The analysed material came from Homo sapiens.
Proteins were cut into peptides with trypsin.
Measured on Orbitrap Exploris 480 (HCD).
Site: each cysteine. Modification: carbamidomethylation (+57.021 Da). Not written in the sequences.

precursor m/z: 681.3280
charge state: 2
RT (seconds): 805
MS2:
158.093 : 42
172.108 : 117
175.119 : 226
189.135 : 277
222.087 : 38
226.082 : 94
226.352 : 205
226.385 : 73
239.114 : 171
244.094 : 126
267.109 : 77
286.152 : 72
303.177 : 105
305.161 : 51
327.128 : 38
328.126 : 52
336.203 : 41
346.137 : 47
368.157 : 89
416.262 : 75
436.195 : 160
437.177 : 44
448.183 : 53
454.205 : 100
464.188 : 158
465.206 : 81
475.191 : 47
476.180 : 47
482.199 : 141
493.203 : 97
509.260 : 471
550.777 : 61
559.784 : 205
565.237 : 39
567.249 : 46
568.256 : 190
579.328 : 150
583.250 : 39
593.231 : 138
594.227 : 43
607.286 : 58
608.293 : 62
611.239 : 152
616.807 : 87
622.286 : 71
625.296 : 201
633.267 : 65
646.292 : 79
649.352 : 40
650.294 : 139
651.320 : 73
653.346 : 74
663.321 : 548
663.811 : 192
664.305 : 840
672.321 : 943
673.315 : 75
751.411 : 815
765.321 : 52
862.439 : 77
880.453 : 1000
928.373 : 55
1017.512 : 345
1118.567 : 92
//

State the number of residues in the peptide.
Peptide length = 11 residues.

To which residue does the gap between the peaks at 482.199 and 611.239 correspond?
The step is 129.040; glutamate (E) has residue mass 129.043 and matches it.

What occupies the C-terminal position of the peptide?
R, arginine.

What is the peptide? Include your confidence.
ENTHEATYIQR
Assignment confidence: 99%

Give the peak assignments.
158.093,y1-NH3
175.119,y1
226.082,b2-H2O
239.114,internal TH
244.094,b2
267.109,internal HE
286.152,y2-NH3
303.177,y2
327.128,b3-H2O
368.157,internal THE
416.262,y3
454.205,a4
464.188,b4-H2O
482.199,b4
509.260,y8^2
550.777,y9-H2O^2
559.784,y9^2
579.328,y4
583.250,a5
593.231,b5-H2O
608.293,y10-NH3^2
611.239,b5
616.807,y10^2
672.321,p-H2O^2
751.411,y6
765.321,b7-H2O
862.439,y7-H2O
880.453,y7
928.373,b8-H2O
1017.512,y8
1118.567,y9